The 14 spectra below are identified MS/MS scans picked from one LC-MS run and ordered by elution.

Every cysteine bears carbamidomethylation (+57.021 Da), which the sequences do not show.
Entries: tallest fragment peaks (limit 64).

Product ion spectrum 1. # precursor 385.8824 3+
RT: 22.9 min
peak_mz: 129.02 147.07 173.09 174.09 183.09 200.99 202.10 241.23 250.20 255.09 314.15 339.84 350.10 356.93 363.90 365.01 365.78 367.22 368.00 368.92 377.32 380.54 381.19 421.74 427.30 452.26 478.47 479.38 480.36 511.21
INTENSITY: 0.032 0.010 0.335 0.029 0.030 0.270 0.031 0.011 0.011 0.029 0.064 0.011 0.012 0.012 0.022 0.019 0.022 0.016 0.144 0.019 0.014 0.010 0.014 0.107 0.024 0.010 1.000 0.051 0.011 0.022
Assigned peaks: 511.21 y5, 421.74 y8^2, 478.47 y9^2, 200.99 b2, 314.15 b3, 427.30 b4, 183.09 b2-H2O, 173.09 a2
Peptide matches:
  TVILAM(ox)GAAHR (prob. 90%)
PTMs: oxidation on M6
Chemical formula: C49H86N16O14S
Calculated monoisotopic mass: 1154.6230 Da
Explained intensity: 77%
Source protein: Thioredoxin reductase (H641_03043, U1F0H1)
Protein positions: 141-151

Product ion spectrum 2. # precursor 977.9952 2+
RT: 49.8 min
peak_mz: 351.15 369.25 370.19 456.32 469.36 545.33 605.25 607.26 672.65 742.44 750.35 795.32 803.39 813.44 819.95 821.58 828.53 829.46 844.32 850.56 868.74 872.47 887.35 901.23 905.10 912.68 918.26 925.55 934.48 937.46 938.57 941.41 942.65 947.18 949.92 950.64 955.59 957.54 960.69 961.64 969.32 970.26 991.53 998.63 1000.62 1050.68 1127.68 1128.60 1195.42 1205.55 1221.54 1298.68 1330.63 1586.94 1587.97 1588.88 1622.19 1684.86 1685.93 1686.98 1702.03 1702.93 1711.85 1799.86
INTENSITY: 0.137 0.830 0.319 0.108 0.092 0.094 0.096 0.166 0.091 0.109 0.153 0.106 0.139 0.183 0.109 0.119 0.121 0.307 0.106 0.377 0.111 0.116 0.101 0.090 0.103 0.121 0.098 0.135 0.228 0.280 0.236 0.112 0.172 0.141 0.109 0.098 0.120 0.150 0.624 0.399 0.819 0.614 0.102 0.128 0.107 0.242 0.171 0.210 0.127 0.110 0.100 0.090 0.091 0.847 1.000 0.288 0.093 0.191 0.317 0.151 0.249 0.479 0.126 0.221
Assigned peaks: 828.53 y9, 957.54 y10, 1586.94 y17, 1702.03 y18, 369.25 b3, 998.63 b10, 1127.68 b11, 868.74 b18^2, 456.32 y4-NH3, 1684.86 y18-NH3, 351.15 b3-H2O, 750.35 b8-H2O, 850.56 b9-NH3, 469.36 a5, 969.32 precursor-H2O^2, 1587.97 y17 13C
Peptide matches:
  RPDGAVTAVMEVAAGGRPNS (prob. 90%)
PTMs: none
Chemical formula: C80H135N27O28S
Calculated monoisotopic mass: 1953.9691 Da
Explained intensity: 39%
Source protein: Uncharacterized protein (H641_04769, U1FCR2)
Protein positions: 291-310

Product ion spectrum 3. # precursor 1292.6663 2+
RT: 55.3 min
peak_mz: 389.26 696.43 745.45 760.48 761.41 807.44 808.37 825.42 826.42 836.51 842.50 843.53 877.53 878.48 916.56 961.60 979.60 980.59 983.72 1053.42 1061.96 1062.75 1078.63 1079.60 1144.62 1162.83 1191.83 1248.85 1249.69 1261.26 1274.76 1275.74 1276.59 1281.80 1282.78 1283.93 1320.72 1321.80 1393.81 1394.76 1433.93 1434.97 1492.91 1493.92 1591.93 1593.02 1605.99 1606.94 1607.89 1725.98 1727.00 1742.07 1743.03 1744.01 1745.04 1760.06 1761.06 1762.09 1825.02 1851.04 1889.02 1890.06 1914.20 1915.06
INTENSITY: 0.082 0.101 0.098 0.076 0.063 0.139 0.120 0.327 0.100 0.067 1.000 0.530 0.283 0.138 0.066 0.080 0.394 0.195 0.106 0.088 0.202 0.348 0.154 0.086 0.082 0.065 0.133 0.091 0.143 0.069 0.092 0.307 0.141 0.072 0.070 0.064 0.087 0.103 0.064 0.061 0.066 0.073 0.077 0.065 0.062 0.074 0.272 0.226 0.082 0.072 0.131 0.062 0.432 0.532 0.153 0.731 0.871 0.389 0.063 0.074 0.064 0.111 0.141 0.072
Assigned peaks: 389.26 y3, 745.45 y7, 842.50 y8, 979.60 y9, 1078.63 y10, 1191.83 y11, 1320.72 y12, 1433.93 y13, 1591.93 y15, 1760.06 y17, 1889.02 y18, 696.43 b6, 825.42 b7, 1393.81 b13, 1605.99 b15, 1743.03 b16, 961.60 y9-H2O, 1742.07 y17-H2O, 807.44 b7-H2O, 1725.98 b16-NH3, 826.42 b7 13C, 843.53 y8 13C, 980.59 y9 13C, 1079.60 y10 13C, 1394.76 b13 13C, 1434.97 y13 13C, 1593.02 y15 13C, 1606.94 b15 13C, 1744.01 b16 13C, 1761.06 y17 13C
Peptide matches:
  NFSLPHEPAGTIEIVHPGAIDDVR (prob. 99%)
PTMs: none
Chemical formula: C115H178N32O36
Calculated monoisotopic mass: 2583.3082 Da
Explained intensity: 63%

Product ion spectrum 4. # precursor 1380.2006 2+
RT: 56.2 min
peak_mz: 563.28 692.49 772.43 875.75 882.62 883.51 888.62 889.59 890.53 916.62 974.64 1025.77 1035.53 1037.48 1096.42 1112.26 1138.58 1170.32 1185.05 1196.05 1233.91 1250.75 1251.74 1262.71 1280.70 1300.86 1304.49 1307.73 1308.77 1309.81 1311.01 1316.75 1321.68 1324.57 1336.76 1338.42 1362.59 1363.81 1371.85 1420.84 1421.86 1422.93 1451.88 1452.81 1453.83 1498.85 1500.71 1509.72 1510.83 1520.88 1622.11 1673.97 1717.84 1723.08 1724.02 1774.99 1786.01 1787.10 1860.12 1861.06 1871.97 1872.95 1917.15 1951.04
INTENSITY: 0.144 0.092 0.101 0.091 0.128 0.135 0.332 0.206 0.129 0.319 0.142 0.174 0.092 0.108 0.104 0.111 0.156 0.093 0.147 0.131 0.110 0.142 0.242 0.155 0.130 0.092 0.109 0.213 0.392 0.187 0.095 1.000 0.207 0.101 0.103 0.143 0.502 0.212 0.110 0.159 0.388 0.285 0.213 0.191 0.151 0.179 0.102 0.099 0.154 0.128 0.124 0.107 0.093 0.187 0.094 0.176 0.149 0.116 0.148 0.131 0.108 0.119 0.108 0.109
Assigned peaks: 563.28 y4, 692.49 y5, 888.62 y7, 1025.77 y8, 1250.75 y11, 1307.73 y12, 1420.84 y13, 1037.48 b8, 1138.58 b9, 1451.88 b12, 883.51 b7-NH3, 1321.68 b11-NH3, 1951.04 b18-NH3, 889.59 y7 13C, 1452.81 b12 13C
Peptide matches:
  YNMYQSLHTTVLGPGAHPVEFQIR picked at isotope +1 (prob. 85%)
PTMs: none
Chemical formula: C125H188N34O35S
Calculated monoisotopic mass: 2757.3697 Da
Explained intensity: 23%

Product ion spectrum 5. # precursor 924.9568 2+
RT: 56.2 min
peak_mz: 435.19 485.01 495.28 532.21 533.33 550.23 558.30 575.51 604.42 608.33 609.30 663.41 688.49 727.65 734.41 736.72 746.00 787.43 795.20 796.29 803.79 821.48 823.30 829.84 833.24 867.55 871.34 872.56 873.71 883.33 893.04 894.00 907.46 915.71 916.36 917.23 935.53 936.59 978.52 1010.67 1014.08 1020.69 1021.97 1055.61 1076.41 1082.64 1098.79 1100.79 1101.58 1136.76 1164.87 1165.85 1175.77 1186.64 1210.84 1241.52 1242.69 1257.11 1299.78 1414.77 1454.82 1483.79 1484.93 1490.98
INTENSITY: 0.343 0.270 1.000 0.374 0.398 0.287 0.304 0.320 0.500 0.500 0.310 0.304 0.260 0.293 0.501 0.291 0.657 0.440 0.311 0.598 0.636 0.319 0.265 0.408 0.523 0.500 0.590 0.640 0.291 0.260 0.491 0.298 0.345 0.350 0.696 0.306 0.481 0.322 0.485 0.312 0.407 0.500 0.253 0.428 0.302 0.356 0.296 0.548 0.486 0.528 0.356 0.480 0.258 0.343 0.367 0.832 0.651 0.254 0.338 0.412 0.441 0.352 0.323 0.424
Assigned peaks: 435.19 y3, 550.23 y4, 663.41 y5, 734.41 y6, 871.34 y7, 1055.61 y9, 1241.52 y11, 1483.79 y13, 867.55 y15^2, 495.28 b4, 608.33 b5, 978.52 b9, 1186.64 b11, 1299.78 b12, 1414.77 b13, 916.36 precursor-H2O^2, 1242.69 y11 13C, 1484.93 y13 13C
Peptide matches:
  DHLEIGEALHAIDMER (prob. 90%)
PTMs: none
Chemical formula: C78H125N23O27S
Calculated monoisotopic mass: 1847.8836 Da
Explained intensity: 33%
Source protein: Serine--tRNA ligase (serS, U1ETA8)
Protein positions: 139-154

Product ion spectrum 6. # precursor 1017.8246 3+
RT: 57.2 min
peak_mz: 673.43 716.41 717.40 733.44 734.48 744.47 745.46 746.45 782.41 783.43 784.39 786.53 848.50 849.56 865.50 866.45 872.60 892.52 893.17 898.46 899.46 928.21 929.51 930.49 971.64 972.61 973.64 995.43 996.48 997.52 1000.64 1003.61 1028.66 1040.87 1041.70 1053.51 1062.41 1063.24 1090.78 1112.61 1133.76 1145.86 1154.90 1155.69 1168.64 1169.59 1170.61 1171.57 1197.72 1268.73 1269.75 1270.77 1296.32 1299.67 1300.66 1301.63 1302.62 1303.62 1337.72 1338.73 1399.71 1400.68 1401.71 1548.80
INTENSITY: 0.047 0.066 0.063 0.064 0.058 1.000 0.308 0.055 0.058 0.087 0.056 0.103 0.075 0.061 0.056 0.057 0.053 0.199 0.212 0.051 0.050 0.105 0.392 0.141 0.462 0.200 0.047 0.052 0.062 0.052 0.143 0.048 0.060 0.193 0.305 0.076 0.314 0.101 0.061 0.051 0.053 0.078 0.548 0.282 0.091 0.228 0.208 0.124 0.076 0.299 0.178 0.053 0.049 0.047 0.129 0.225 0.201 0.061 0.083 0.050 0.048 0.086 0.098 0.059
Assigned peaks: 744.47 y8, 872.60 y9, 929.51 y10, 1028.66 y11, 892.52 y19^2, 928.21 y20^2, 1040.87 y22^2, 1133.76 y24^2, 673.43 b6, 786.53 b7, 971.64 b9, 1197.72 b11, 1268.73 b12, 1062.41 b21^2, 1090.78 b22^2, 1154.90 b23^2, 745.46 y8 13C, 930.49 y10 13C, 972.61 b9 13C, 1269.75 b12 13C
Peptide matches:
  HFFAGLLGQPEAPGTGEADQVGQPGGAADTR (prob. 90%)
PTMs: none
Chemical formula: C132H199N39O45
Calculated monoisotopic mass: 3050.4482 Da
Explained intensity: 53%

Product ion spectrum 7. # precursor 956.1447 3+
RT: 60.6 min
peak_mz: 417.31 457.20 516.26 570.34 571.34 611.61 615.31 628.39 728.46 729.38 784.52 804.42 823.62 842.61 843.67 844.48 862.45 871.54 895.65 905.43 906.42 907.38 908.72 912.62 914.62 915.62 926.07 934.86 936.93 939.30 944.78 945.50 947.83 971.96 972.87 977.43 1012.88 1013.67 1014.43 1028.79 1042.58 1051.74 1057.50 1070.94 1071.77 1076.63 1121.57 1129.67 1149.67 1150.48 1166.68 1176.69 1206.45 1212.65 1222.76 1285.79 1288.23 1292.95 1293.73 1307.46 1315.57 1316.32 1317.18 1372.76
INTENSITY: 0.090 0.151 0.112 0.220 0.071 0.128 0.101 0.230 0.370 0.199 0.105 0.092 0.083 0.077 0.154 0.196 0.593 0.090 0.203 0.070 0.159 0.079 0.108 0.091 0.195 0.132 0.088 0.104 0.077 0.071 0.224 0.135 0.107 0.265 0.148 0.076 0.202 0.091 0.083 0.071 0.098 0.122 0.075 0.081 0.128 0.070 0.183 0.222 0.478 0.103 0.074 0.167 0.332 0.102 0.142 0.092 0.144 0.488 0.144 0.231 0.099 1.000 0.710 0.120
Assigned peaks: 417.31 y4, 516.26 y5, 615.31 y6, 843.67 y8, 914.62 y9, 1051.74 y10, 611.61 y12^2, 905.43 y17^2, 1315.57 y25^2, 457.20 b4, 570.34 b5, 1057.50 b10, 908.72 b17^2, 977.43 b18^2, 1012.88 b19^2, 728.46 y7 or b7, 804.42 y15^2 or y23^3, 823.62 b15^2 or b8-H2O, 571.34 b5 13C, 915.62 y9 13C
Peptide matches:
  VHGYLGTITDAMRDDVAHADLVVGGQR (prob. 99%)
PTMs: none
Chemical formula: C122H196N38O40S
Calculated monoisotopic mass: 2865.4192 Da
Explained intensity: 24%

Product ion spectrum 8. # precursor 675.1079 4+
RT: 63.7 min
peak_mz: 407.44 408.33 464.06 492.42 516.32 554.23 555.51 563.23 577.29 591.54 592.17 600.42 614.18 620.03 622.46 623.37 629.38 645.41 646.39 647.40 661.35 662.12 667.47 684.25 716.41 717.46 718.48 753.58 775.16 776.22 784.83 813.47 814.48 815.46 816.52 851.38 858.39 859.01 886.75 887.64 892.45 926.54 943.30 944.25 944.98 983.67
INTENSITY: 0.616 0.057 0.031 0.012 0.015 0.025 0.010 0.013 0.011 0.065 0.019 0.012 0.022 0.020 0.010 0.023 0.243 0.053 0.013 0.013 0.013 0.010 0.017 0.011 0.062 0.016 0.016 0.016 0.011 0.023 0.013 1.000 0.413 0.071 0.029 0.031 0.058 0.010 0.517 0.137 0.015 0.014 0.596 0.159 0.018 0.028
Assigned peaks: 645.41 y6, 716.41 y7, 813.47 y8, 407.44 y8^2, 983.67 y10, 943.30 b17^2, 629.38 b17^3, 886.75 y17^2 or b16^2, 646.39 y6 13C, 717.46 y7 13C, 814.48 y8 13C
Peptide matches:
  LKGYDVLHPVGWDSFGLPAENAAIK (prob. 90%)
PTMs: none
Chemical formula: C126H189N31O35
Calculated monoisotopic mass: 2696.3962 Da
Explained intensity: 78%
Source protein: Leucine--tRNA ligase (leuS, U1EW46)
Protein positions: 75-99

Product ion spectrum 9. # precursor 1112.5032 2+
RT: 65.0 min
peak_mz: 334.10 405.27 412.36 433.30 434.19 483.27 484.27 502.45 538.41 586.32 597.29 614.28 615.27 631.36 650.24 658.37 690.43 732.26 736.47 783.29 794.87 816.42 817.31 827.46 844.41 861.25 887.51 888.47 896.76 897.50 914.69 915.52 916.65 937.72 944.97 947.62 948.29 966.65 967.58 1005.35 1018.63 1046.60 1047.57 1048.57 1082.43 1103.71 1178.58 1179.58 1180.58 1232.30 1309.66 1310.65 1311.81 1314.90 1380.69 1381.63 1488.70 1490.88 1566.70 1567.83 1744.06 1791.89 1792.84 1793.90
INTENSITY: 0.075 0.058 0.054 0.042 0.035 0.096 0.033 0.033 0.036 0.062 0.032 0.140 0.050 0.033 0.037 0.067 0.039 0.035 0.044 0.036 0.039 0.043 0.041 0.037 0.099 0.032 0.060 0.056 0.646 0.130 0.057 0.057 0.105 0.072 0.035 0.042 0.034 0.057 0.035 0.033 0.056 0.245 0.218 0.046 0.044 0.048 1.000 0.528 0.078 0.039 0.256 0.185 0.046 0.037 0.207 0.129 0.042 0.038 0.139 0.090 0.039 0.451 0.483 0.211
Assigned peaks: 736.47 y7, 1178.58 y11, 1309.66 y12, 1380.69 y13, 1566.70 y14, 1791.89 y16, 896.76 y16^2, 433.30 b4, 658.37 b6, 844.41 b7, 915.52 b8, 1046.60 b9, 1488.70 b13, 631.36 y6-H2O, 827.46 b7-NH3, 897.50 b8-H2O, 405.27 a4, 502.45 a5, 1018.63 a9, 1103.71 precursor-H2O^2, 1179.58 y11 13C, 1310.65 y12 13C, 1381.63 y13 13C, 1567.83 y14 13C, 1792.84 y16 13C
Peptide matches:
  YGLVPQWAMPDTESSGNTDR (prob. 90%)
PTMs: none
Chemical formula: C95H142N26O34S
Calculated monoisotopic mass: 2222.9902 Da
Explained intensity: 69%

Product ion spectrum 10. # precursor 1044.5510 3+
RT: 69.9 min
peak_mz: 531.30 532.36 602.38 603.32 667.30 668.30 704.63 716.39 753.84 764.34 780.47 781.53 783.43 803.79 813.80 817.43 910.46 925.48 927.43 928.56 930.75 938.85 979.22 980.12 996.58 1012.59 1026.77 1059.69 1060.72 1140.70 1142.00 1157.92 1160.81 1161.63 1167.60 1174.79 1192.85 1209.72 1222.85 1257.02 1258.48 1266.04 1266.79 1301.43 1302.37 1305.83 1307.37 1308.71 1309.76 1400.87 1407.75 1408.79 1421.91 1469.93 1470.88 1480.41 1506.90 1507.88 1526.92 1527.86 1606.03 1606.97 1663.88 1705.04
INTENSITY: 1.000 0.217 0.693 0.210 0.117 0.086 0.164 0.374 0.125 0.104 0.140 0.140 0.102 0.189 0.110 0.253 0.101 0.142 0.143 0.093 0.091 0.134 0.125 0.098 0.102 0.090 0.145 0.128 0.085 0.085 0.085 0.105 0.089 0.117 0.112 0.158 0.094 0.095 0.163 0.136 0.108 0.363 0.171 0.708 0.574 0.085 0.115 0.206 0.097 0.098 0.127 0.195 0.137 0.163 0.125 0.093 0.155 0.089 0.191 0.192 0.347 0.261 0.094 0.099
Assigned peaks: 531.30 y5, 602.38 y6, 716.39 y7, 817.43 y8, 1059.69 y10, 1174.79 y11, 1469.93 y14, 1526.92 y15, 764.34 y15^2, 813.80 y16^2, 996.58 y20^2, 1140.70 b11, 1407.75 b14, 704.63 b14^2, 1506.90 b15, 1606.03 b16, 803.79 b16^2, 1266.04 b25^2, 1301.43 b26^2, 532.36 y5 13C, 603.32 y6 13C, 1060.72 y10 13C, 1470.88 y14 13C, 1507.88 b15 13C, 1527.86 y15 13C, 1606.97 b16 13C
Peptide matches:
  VVAALADHFSEGPIVVGPVVDELTNAPTSAR (prob. 90%)
PTMs: none
Chemical formula: C139H223N37O45
Calculated monoisotopic mass: 3130.6299 Da
Explained intensity: 57%
Source protein: PucR family transcriptional regulator (H641_00834, U1F348)
Protein positions: 259-289

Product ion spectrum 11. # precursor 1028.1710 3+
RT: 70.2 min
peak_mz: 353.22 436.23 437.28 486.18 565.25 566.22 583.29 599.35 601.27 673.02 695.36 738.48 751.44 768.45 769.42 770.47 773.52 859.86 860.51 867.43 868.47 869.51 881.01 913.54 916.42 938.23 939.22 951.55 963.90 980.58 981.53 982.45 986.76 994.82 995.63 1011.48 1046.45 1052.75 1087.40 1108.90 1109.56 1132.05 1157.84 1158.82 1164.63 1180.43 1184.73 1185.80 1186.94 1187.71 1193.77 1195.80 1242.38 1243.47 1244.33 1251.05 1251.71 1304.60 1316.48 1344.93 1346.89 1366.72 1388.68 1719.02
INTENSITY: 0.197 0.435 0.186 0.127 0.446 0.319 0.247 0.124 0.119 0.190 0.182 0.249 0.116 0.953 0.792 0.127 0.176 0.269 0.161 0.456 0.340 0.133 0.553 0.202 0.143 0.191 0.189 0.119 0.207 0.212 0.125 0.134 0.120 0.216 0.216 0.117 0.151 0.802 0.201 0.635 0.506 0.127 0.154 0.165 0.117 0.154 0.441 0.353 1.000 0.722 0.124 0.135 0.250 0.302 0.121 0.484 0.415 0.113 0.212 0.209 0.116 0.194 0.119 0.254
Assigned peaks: 601.27 y5, 738.48 y6, 1388.68 y11, 938.23 y15^2, 994.82 y16^2, 1108.90 y18^2, 1186.94 y20^2, 1251.05 y21^2, 353.22 b3, 583.29 b5, 768.45 b7, 867.43 b8, 980.58 b9, 860.51 b22^3, 436.23 b4-H2O, 565.25 b5-H2O, 751.44 b7-NH3, 981.53 b9 13C
Peptide matches:
  (pyro)-QIQTEQGVIDLDGQWEWVHVHPELSR (prob. 90%)
PTMs: cyclisation to pyroglutamate on the N-terminus
Chemical formula: C138H204N38O43
Calculated monoisotopic mass: 3081.4944 Da
Explained intensity: 36%
Source protein: Lysine--tRNA ligase (lysS, A0A9X5LT51)
Protein positions: 302-327

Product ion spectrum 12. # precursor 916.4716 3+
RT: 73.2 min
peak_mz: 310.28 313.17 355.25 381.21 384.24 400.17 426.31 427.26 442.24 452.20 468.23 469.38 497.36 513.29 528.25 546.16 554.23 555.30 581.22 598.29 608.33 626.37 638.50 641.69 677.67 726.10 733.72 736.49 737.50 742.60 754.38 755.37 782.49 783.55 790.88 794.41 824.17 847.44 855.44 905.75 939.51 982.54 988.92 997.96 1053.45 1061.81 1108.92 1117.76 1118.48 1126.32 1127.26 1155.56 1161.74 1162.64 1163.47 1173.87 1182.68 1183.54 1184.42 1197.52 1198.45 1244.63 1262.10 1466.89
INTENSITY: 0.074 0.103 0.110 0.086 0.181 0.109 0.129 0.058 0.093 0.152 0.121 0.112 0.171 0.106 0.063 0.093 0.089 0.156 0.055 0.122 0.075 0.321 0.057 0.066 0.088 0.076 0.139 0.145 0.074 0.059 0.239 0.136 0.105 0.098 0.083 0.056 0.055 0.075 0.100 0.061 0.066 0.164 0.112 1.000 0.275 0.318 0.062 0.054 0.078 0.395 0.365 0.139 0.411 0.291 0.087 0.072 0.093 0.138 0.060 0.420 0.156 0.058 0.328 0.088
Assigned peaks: 546.16 y5, 782.49 y7, 982.54 y9, 1182.68 y11, 790.88 y15^2, 847.44 y16^2, 997.96 y19^2, 1061.81 y20^2, 1126.32 y21^2, 1161.74 y22^2, 1197.52 y23^2, 355.25 b4, 426.31 b5, 497.36 b6, 626.37 b7, 754.38 b8, 939.51 b10, 677.67 b14^2, 1466.89 b15, 528.25 y5-H2O, 608.33 b7-H2O, 736.49 b8-H2O, 794.41 b9-NH3, 733.72 y14^2 or b15^2, 755.37 b8 13C
Peptide matches:
  ILGAAAEQGQDLDALVSLAEHVNEAGR (prob. 99%)
PTMs: none
Chemical formula: C116H191N35O42
Calculated monoisotopic mass: 2746.3886 Da
Explained intensity: 52%

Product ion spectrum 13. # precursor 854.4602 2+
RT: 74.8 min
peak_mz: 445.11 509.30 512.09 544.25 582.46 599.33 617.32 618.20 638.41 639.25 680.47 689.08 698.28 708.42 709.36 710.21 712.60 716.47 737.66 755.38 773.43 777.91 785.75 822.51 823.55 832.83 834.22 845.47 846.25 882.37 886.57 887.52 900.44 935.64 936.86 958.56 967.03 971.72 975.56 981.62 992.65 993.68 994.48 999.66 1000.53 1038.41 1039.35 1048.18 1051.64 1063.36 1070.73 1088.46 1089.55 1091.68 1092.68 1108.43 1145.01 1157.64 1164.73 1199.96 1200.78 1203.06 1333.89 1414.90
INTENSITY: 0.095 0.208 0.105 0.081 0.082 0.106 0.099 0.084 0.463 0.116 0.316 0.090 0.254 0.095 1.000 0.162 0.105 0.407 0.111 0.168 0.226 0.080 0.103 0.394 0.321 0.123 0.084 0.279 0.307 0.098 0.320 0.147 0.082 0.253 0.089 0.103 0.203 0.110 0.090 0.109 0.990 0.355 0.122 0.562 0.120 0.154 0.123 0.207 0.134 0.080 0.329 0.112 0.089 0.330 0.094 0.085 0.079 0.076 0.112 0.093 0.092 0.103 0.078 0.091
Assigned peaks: 509.30 y4, 638.41 y5, 709.36 y6, 822.51 y7, 935.64 y8, 992.65 y9, 1091.68 y10, 1333.89 y12, 617.32 b6, 716.47 b7, 773.43 b8, 886.57 b9, 999.66 b10, 1070.73 b11, 1414.90 b14, 975.56 y9-NH3, 599.33 b6-H2O, 755.38 b8-H2O, 981.62 b10-H2O, 845.47 precursor-H2O^2, 639.25 y5 13C, 710.21 y6 13C, 887.52 b9 13C, 993.68 y9 13C, 1000.53 b10 13C, 1092.68 y10 13C
Peptide matches:
  SSSLELVGLLAENTFK (prob. 99%)
PTMs: none
Chemical formula: C76H126N18O26
Calculated monoisotopic mass: 1706.9091 Da
Explained intensity: 61%
Source protein: Alkaline phosphatase (L860_07865, A0A9X5LU74)
Protein positions: 141-156

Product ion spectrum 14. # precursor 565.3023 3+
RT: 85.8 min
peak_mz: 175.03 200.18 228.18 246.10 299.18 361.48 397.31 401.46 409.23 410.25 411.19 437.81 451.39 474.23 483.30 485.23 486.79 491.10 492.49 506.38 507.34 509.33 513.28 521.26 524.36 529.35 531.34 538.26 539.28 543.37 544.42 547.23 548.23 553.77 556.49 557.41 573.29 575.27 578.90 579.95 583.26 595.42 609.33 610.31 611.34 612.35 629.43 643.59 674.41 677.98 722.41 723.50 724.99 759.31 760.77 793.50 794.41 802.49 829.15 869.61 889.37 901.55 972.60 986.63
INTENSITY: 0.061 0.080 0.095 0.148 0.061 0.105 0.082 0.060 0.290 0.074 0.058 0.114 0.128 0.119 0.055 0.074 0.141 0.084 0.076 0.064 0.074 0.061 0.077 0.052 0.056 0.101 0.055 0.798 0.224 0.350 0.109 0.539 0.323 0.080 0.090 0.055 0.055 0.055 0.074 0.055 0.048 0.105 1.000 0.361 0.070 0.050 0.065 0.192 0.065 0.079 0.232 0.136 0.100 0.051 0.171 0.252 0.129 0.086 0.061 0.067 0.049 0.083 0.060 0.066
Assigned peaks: 175.03 y1, 246.10 y2, 409.23 y3, 538.26 y4, 609.33 y5, 722.41 y6, 793.50 y7, 397.31 y7^2, 228.18 b2, 474.23 b4, 573.29 b5, 674.41 b6, 802.49 b8, 901.55 b9, 451.39 b9^2, 972.60 b10, 486.79 b10^2, 543.37 b11^2, 578.90 b12^2, 643.59 b13^2, 760.77 b15^2, 521.26 y4-NH3, 437.81 y8-H2O^2, 200.18 a2, 724.99 b14^2 or y14-H2O^2, 410.25 y3 13C, 539.28 y4 13C, 610.31 y5 13C, 723.50 y6 13C, 794.41 y7 13C
Peptide matches:
  VKDMVTGAVALAEYAR (prob. 99%)
PTMs: none
Chemical formula: C74H124N20O23S
Calculated monoisotopic mass: 1692.8869 Da
Explained intensity: 65%

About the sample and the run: The material is from Cutibacterium granulosum DSM 20700. Proteins were digested with trypsin. The measurements used Orbitrap Fusion Lumos as the mass spectrometer and CID for fragmentation. MS2 resolution: low (0.5 m/z tolerance).